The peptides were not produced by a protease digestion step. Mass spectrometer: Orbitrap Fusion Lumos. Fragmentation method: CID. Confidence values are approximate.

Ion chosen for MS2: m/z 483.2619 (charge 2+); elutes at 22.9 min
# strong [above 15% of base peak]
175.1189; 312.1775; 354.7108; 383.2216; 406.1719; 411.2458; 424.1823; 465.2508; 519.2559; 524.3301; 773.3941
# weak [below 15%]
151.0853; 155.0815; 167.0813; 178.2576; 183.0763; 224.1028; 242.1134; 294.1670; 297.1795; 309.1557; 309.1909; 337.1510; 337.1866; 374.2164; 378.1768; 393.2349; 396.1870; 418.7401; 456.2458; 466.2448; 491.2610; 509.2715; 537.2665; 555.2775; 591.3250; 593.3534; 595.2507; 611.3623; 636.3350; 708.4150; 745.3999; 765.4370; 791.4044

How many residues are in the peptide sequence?
Peptide length = 9 residues.

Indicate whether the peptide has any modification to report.
None to report.

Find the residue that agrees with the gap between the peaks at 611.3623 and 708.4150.
Measured gap 97.0527 versus residue mass 97.0528: a match to proline (P).

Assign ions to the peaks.
y1 +R (175.1189); y2 +H (312.1775); y3 +V (411.2458); y4 +I (524.3301); y5 +S (611.3623); y6 +P (708.4150); y6^2 (354.7108); y7 +G (765.4370); y7^2 (383.2216); y8^2 +A (418.7401); b6 (555.2775); b8 +VH (791.4044); y2-18 (294.1670); y3-18 (393.2349); y5-18 (593.3534); y5-18^2 (297.1795); y7-18^2 (374.2164); b2-18 (183.0763); b4-18 (337.1510); b5-18 (424.1823); b6-18 (537.2665); b7-18 (636.3350); b8-18 (773.3941); internal GP (155.0815); internal GPS-18 (224.1028); internal GPS (242.1134)

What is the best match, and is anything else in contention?
1) EAGPSIVHR [99%]